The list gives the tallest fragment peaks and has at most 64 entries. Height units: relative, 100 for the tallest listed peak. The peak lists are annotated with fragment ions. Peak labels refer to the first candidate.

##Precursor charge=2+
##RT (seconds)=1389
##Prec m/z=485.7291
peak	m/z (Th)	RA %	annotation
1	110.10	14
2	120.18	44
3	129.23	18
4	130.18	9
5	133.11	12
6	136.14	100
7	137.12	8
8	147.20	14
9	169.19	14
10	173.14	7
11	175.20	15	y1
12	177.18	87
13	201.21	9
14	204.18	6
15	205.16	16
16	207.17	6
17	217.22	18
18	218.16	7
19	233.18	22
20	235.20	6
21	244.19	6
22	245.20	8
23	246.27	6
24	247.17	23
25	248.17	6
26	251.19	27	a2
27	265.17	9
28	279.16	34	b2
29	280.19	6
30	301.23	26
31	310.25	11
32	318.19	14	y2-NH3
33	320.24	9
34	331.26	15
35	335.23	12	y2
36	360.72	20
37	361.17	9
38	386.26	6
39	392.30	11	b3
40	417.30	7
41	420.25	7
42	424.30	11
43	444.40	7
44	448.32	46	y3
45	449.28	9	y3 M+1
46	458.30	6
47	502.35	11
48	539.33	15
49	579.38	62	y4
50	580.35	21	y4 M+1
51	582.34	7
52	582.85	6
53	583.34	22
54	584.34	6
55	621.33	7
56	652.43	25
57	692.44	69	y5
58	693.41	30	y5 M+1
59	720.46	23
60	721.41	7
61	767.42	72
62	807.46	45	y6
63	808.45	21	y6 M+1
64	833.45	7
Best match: YDLMIC(cam)R [almost certain, 99%]
Theoretical neutral mass: 969.4412 Da | Precursor mass error: +2.5 ppm | Matched intensity: 34% | Bonds covered: 6 of 6 | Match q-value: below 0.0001 | Precursor neutral mass: 969.444 Da

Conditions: The sample is from Nitrosopumilus maritimus SCM1. Recorded for this sample: strain: SCM1; material: whole cells; medium: trace metal clean medium with 1 mM ammonia. The proteins had been digested by trypsin. Run on Orbitrap Fusion. The fragment scans are low resolution (about ±0.5 m/z).